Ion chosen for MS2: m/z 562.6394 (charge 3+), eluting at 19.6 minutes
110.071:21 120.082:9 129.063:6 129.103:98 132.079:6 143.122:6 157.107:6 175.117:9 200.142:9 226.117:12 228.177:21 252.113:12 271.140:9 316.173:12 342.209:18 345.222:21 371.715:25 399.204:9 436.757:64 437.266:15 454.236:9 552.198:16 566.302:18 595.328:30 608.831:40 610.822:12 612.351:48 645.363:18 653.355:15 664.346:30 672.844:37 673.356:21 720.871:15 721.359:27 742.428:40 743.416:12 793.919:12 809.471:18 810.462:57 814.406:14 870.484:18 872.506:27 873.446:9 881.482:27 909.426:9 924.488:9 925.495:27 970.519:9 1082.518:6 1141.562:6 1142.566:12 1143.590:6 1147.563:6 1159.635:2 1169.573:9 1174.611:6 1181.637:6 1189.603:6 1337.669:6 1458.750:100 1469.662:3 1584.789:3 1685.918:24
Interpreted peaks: y(1) +R 175.117, y(5) 612.351, y(7) +FL 872.506, y(7)^2 436.757, y(10) +TAD 1159.635, y(11)^2 +G 608.831, y(12)^2 +Q 672.844, y(13) +N 1458.750, y(14)^2 +K 793.919, b(3) +VKN 342.209, b(8) 814.406, y(1)-H2O 157.107, y(5)-NH3 595.328, y(8)-NH3 970.519, y(12)-NH3^2 664.346, y(13)-H2O^2 720.871, y(13)-NH3^2 721.359, immonium F 120.082
Likeliest peptide: VKNQGTADFLPSRPR (very high, 99%)
Molecular formula: C73H120N24O22
Calculated monoisotopic mass: 1684.9009 Da
Mass error: -2.7 ppm
Intensity explained: 41%
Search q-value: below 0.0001
Measured neutral mass: 1684.896 Da

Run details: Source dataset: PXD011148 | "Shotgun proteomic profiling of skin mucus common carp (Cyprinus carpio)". Derived from Cyprinus carpio. Sample conditions: material: skin mucus; treatment: non-exposed control; group: non-exposed control. Protease for the digest: trypsin. Tandem mass spectra were obtained on TripleTOF 5600.